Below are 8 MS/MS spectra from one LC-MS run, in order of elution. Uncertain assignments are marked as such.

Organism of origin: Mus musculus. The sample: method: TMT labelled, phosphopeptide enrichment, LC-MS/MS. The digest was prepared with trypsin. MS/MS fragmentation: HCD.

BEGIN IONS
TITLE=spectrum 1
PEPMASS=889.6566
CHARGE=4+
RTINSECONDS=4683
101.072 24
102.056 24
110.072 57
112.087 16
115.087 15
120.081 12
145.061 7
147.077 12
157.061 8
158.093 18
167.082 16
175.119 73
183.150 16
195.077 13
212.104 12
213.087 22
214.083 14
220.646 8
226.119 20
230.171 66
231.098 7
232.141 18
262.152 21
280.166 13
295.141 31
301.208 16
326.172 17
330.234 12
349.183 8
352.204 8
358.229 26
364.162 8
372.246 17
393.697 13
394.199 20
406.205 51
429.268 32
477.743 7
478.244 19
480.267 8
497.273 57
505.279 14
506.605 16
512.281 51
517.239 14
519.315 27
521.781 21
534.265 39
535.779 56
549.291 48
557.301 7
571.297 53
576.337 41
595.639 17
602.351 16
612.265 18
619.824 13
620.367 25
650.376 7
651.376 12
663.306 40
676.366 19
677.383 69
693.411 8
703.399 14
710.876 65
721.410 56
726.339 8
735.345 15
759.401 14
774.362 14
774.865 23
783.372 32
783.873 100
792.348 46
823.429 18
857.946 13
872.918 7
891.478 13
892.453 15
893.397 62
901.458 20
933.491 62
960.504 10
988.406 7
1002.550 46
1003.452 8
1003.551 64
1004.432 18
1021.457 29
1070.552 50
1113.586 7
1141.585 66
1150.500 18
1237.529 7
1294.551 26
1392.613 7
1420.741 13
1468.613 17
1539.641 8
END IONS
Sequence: (tmt)-AAFTTPDHAPLS(ph)PQSSVASSGSEQTEEQGSSR (confident)
Modified residues: a TMT 6/10/11-plex tag on the N-terminus and phosphorylation on S12; Formula: C141[13C]4H229N41[15N]O60P; Measured neutral mass: 3554.597 Da
Marked peaks: 175.119 y1, 262.152 y2, 349.183 y3, 406.205 y4, 534.265 y5, 663.306 y6, 792.348 y7, 893.397 y8, 1021.457 y9, 1150.500 y10, 1237.529 y11, 1294.551 y12, 1468.613 y14, 301.208 b1, 372.246 b2, 519.315 b3, 620.367 b4, 721.410 b5, 933.491 b7, 1070.552 b8, 535.779 b8++, 1141.585 b9, 571.297 b9++, 619.824 b10++, 676.366 b11++, 158.093 y1-NH3, 517.239 y5-NH3, 1003.452 y9-H2O, 1004.432 y9-NH3, 602.351 b4-H2O, 703.399 b5-H2O, 1420.741 b12-H3PO4, 710.876 b12-H3PO4++, 759.401 b13-H3PO4++, 823.429 b14-H3PO4++, 693.411 a5, 1113.586 a9, 145.061 int. SG, 213.087 int. PD, 226.119 int. PQ, 231.098 int. TE, 101.072 Q immonium, 102.056 E immonium, 110.072 H immonium, 112.087 R-NH3 immonium, 120.081 F immonium, 230.171 tag ion

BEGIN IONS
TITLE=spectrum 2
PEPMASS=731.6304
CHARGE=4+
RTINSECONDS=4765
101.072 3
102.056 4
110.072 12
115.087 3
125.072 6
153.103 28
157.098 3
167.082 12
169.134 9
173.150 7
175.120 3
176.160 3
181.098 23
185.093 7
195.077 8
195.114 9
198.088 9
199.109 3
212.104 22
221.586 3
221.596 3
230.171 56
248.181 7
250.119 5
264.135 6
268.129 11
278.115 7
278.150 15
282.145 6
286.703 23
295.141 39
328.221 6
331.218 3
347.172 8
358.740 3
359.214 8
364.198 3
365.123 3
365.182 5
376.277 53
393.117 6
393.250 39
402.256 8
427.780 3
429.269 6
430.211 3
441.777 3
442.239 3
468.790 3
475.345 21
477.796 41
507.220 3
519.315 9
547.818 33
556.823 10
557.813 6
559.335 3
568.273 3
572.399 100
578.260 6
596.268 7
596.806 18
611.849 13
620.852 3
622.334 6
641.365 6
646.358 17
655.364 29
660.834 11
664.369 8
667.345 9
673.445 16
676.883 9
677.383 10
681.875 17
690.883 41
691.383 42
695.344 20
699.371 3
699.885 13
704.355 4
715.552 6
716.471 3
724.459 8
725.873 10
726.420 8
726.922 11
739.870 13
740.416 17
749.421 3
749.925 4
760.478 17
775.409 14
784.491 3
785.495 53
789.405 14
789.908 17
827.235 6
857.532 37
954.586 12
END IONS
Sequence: (tmt)-EK(tmt)S(ph)PPDQSAVPNT(ph)PPSTPVK(tmt) (confident)
Modified residues: a TMT 6/10/11-plex tag on the N-terminus, a TMT 6/10/11-plex tag on K2, phosphorylation on S3, phosphorylation on T13 and a TMT 6/10/11-plex tag on K20; Formula: C114[13C]12H208N27[15N]3O44P2; Measured neutral mass: 2922.492 Da
Marked peaks: 376.277 y1, 475.345 y2, 572.399 y3, 286.703 y3++, 673.445 y4, 760.478 y5, 857.532 y6, 429.269 y6++, 954.586 y7, 477.796 y7++, 359.214 b1, 716.471 b2, 358.740 b2++, 442.239 b3++, 596.806 b6++, 660.834 b7++, 704.355 b8++, 739.870 b9++, 789.405 b10++, 328.221 y4-H2O++, 468.790 y7-H2O++, 519.315 y8-H3PO4++, 785.495 b3-H3PO4, 393.250 b3-H3PO4++, 441.777 b4-H3PO4++, 547.818 b6-H3PO4++, 611.849 b7-H3PO4++, 655.364 b8-H3PO4++, 695.344 b8-H2O++, 690.883 b9-H3PO4++, 740.416 b10-H3PO4++, 331.218 a1, 157.098 int. PS-CO, 167.082 int. PS-H2O, 181.098 int. TP-H2O, 185.093 int. PS, 195.114 int. PP, 199.109 int. TP, 212.104 int. PN, 264.135 int. PPS-H2O, 282.145 int. PPS, 393.117 int. PNT(ph), 596.268 int. PPDQSA, 101.072 Q immonium, 102.056 E immonium, 230.171 tag ion, 691.383 b9-H3PO4++ isotope, 789.908 b10++ isotope

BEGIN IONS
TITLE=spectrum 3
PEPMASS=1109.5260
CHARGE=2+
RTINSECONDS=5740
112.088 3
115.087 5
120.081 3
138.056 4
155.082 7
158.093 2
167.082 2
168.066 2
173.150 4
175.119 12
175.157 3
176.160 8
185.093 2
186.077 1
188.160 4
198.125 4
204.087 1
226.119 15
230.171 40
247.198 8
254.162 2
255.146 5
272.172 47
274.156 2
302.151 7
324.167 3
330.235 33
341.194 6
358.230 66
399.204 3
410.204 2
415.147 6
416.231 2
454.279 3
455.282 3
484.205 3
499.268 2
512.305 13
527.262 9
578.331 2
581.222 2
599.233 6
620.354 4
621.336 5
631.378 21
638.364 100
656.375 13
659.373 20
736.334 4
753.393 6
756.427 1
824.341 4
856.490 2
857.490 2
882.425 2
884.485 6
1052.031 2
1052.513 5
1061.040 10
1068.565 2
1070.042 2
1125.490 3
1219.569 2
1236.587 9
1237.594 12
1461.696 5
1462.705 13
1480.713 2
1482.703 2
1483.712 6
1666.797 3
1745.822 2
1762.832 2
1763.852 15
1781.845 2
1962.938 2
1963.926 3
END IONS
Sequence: (tmt)-QPGFPQPSPSDDPSLS(ph)PR (confident)
Modified residues: a TMT 6/10/11-plex tag on the N-terminus and phosphorylation on S16; Formula: C91[13C]4H146N24[15N]O34P; Measured neutral mass: 2217.037 Da
Marked peaks: 175.119 y1, 272.172 y2, 736.334 y6, 358.230 b1, 455.282 b2, 512.305 b3, 659.373 b4, 756.427 b5, 884.485 b6, 1068.565 b8, 1482.703 b12, 1666.797 b14, 158.093 y1-NH3, 254.162 y2-H2O, 255.146 y2-NH3, 341.194 y3-H3PO4, 454.279 y4-H3PO4, 638.364 y6-H3PO4, 753.393 y7-H3PO4, 1052.513 y10-H3PO4, 1236.587 y12-H3PO4, 1461.696 y14-H3PO4, 330.235 a1, 631.378 a4, 856.490 a6, 155.082 int. PG, 167.082 int. PS-H2O, 185.093 int. PS, 198.125 int. PQ-CO, 226.119 int. PQ, 302.151 int. PGF, 399.204 int. PGFP, 410.204 int. PQPS, 415.147 int. PSDD, 484.205 int. PSPSD, 527.262 int. PGFPQ, 599.233 int. PSPSDD, 112.088 R-NH3 immonium, 120.081 F immonium, 230.171 tag ion, 857.490 a6 isotope, 1237.594 y12-H3PO4 isotope

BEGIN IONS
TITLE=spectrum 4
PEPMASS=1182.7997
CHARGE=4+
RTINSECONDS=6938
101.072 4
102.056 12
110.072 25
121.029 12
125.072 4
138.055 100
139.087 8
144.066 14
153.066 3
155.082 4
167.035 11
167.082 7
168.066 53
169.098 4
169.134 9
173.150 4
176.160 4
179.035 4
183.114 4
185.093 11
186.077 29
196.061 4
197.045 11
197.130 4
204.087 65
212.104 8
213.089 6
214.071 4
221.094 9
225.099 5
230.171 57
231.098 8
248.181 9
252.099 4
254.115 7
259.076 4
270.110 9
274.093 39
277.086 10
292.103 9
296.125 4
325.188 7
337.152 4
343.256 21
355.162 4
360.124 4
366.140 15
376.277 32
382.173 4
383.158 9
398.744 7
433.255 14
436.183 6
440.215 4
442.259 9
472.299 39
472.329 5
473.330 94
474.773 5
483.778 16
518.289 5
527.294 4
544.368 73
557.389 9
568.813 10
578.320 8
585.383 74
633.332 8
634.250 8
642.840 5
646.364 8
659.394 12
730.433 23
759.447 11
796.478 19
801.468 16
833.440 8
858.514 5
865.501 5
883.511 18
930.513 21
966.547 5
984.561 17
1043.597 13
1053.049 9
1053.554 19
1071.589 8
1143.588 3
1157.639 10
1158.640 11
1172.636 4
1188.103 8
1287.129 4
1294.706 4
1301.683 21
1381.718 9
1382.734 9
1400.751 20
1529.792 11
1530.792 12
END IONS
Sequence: (tmt)-IELPNSTSTEVEM(ox)T(ph)PSSEAS(ph)EPVQNGNLSHNIEAADAPK(tmt) (unlikely); (tmt)-IELPNSTSTEVEM(ox)T(ph)PS(ph)SEASEPVQNGNLSHNIEAADAPK(tmt) (unlikely); (tmt)-IELPNSTSTEVEM(ox)T(ph)PSS(ph)EASEPVQNGNLSHNIEAADAPK(tmt) (unlikely); (tmt)-IELPNSTSTEVEM(ox)TPSS(ph)EAS(ph)EPVQNGNLSHNIEAADAPK(tmt) (unlikely)
Measured neutral mass: 4727.170 Da
Marked peaks for the leading candidate: 376.277 y1, 473.330 y2, 544.368 y3, 659.394 y4, 730.433 y5, 801.468 y6, 930.513 y7, 1043.597 y8, 1157.639 y9, 1294.706 y10, 833.440 y14++, 343.256 b1, 472.299 b2, 585.383 b3, 796.478 b5, 883.511 b6, 984.561 b7, 1071.589 b8, 1172.636 b9, 1301.683 b10, 1400.751 b11, 1529.792 b12, 865.501 b6-H2O, 966.547 b7-H2O, 1382.734 b11-H2O, 557.389 a3, 167.082 int. PS-H2O, 169.098 int. AP, 169.134 int. PV-CO, 185.093 int. PS, 197.130 int. PV, 212.104 int. PN, 213.089 int. TE-H2O, 225.099 int. SH, 231.098 int. TE, 259.076 int. EM(ox)-H2O, 277.086 int. EM(ox), 325.188 int. LPN, 355.162 int. ADAP, 101.072 Q immonium, 102.056 E immonium, 110.072 H immonium, 230.171 tag ion, 1158.640 y9 isotope, 1530.792 b12 isotope

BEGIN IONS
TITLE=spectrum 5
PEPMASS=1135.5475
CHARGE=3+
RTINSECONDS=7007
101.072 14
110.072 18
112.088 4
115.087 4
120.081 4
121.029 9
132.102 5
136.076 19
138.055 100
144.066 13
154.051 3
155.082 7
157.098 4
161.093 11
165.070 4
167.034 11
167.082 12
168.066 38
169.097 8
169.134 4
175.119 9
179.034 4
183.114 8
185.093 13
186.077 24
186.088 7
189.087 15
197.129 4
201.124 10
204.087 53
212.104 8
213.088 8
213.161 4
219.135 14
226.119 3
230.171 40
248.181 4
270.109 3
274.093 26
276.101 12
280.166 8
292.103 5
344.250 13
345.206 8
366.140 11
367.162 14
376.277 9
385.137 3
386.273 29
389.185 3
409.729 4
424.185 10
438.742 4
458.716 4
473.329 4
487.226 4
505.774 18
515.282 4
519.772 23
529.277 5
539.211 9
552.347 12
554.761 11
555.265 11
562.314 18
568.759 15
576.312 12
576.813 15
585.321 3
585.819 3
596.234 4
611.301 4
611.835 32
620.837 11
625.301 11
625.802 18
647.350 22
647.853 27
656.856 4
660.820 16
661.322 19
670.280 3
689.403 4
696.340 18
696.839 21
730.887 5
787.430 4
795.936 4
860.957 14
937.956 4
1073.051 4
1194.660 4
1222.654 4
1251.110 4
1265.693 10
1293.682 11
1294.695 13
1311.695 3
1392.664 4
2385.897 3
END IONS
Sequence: (tmt)-RPS(ph)HEGYLAAPSLEGPGPDGDGQM(ox)QLVTSL (probable)
Modified residues: a TMT 6/10/11-plex tag on the N-terminus, phosphorylation on S3 and oxidation on M24; Formula: C140[13C]4H228N38[15N]O52PS; Measured neutral mass: 3403.621 Da
Marked peaks: 132.102 y1, 219.135 y2, 386.273 b1, 458.716 b5++, 487.226 b6++, 568.759 b7++, 625.301 b8++, 660.820 b9++, 696.340 b10++, 937.956 b15++, 201.124 y2-H2O, 552.347 b3-H3PO4, 689.403 b4-H3PO4, 345.206 b4-H3PO4++, 409.729 b5-H3PO4++, 519.772 b7-H3PO4++, 576.312 b8-H3PO4++, 1222.654 b9-H3PO4, 611.835 b9-H3PO4++, 1293.682 b10-H3PO4, 647.350 b10-H3PO4++, 795.936 b13-H3PO4++, 212.104 int. GPG, 270.109 int. GPD, 367.162 int. PGPD, 385.137 int. PDGD, 389.185 int. M(ox)QL, 424.185 int. PGPDG, 539.211 int. PGPDGD, 101.072 Q immonium, 110.072 H immonium, 112.088 R-NH3 immonium, 136.076 Y immonium, 230.171 tag ion, 576.813 b8-H3PO4++ isotope, 647.853 b10-H3PO4++ isotope, 661.322 b9++ isotope, 696.839 b10++ isotope, 1294.695 b10-H3PO4 isotope

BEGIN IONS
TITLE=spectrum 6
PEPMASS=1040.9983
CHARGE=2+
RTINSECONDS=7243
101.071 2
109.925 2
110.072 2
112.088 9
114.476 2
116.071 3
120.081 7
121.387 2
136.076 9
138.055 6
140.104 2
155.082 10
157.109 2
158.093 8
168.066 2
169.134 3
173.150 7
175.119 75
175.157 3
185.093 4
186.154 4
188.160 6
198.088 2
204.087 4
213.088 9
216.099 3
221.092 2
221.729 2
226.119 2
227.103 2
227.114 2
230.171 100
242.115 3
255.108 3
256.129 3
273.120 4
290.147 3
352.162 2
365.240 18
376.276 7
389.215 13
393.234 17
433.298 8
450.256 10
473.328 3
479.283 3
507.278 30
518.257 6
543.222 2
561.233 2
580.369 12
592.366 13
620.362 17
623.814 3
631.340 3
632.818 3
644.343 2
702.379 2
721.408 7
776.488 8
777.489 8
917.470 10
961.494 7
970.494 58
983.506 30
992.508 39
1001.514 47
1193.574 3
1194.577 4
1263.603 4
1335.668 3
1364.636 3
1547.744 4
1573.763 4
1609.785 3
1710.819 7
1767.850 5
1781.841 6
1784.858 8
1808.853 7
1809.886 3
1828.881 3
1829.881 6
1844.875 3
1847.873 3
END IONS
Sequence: (tmt)-YGGITS(ph)FENTAIEVDR (probable)
Modified residues: a TMT 6/10/11-plex tag on the N-terminus and phosphorylation on S6; Formula: C85[13C]4H139N21[15N]O33P; Measured neutral mass: 2079.982 Da
Marked peaks: 175.119 y1, 290.147 y2, 389.215 y3, 518.257 y4, 631.340 y5, 702.379 y6, 917.470 y8, 1193.574 y10, 393.234 b1, 450.256 b2, 507.278 b3, 620.362 b4, 721.408 b5, 157.109 y1-H2O, 158.093 y1-NH3, 273.120 y2-NH3, 365.240 a1, 479.283 a3, 592.366 a4, 112.088 R-NH3 immonium, 120.081 F immonium, 136.076 Y immonium, 230.171 tag ion, 1194.577 y10 isotope

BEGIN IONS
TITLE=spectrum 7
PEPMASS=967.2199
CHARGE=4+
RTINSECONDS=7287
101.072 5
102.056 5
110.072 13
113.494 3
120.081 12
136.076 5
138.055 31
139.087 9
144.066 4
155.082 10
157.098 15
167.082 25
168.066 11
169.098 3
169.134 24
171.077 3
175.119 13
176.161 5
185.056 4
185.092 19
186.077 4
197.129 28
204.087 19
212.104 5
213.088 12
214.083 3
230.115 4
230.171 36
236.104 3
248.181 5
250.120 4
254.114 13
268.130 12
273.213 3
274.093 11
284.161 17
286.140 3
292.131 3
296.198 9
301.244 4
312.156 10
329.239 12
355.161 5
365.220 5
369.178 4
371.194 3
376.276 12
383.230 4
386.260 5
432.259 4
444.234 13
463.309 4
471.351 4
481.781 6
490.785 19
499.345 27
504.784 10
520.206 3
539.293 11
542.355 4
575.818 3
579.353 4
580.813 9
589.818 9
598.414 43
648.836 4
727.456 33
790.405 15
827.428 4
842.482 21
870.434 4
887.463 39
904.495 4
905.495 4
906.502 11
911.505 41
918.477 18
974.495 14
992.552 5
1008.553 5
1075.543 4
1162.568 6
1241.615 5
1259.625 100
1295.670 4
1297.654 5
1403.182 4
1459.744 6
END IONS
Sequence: (tmt)-VGLVEDS(ph)PSTAGDGDDSPVVSLTVPSTSPPSSSGLSR (probable)
Modified residues: a TMT 6/10/11-plex tag on the N-terminus and phosphorylation on S7; Formula: C156[13C]4H263N41[15N]O66P; Measured neutral mass: 3864.850 Da
Marked peaks: 175.119 y1, 432.259 y4, 790.405 y8, 887.463 y9, 444.234 y9++, 974.495 y10, 1075.543 y11, 1162.568 y12, 1259.625 y13, 1459.744 y15, 329.239 b1, 386.260 b2, 499.345 b3, 598.414 b4, 727.456 b5, 842.482 b6, 870.434 y9-NH3, 1241.615 y13-H2O, 911.505 b7-H3PO4, 1008.553 b8-H3PO4, 301.244 a1, 471.351 a3, 157.098 int. PS-CO, 167.082 int. PS-H2O, 169.134 int. PV-CO, 185.092 int. PS, 197.129 int. PV, 212.104 int. TAG-H2O, 230.115 int. TAG, 268.130 int. PST-H2O, 284.161 int. SPV, 286.140 int. PST, 296.198 int. PVV, 369.178 int. SPPS, 383.230 int. SPVV, 102.056 E immonium, 230.171 tag ion

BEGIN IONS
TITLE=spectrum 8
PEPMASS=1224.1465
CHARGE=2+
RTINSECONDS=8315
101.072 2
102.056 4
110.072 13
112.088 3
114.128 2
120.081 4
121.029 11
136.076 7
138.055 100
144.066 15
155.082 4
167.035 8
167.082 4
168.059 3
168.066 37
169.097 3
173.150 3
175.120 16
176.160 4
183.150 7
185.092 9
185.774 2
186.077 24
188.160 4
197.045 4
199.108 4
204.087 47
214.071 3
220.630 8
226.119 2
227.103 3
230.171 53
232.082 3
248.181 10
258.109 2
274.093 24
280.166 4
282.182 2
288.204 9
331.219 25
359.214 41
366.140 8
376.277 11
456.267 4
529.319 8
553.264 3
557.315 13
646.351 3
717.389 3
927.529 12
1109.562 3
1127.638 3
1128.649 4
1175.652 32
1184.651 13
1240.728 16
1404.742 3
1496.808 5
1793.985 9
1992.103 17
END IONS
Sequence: (tmt)-EPTPS(ph)IASDISLPIATQELR (probable); (tmt)-EPTPSIAS(ph)DISLPIATQELR (unlikely)
Modified residues: a TMT 6/10/11-plex tag on the N-terminus and phosphorylation on S5; Formula: C101[13C]4H177N25[15N]O38P; Measured neutral mass: 2446.278 Da
Marked peaks for the leading candidate: 175.120 y1, 288.204 y2, 646.351 y5, 717.389 y6, 927.529 y8, 1127.638 y10, 1240.728 y11, 359.214 b1, 456.267 b2, 557.315 b3, 1496.808 y14-NH3, 1109.562 b9-H3PO4, 331.219 a1, 529.319 a3, 282.182 int. PIA, 101.072 Q immonium, 102.056 E immonium, 112.088 R-NH3 immonium, 230.171 tag ion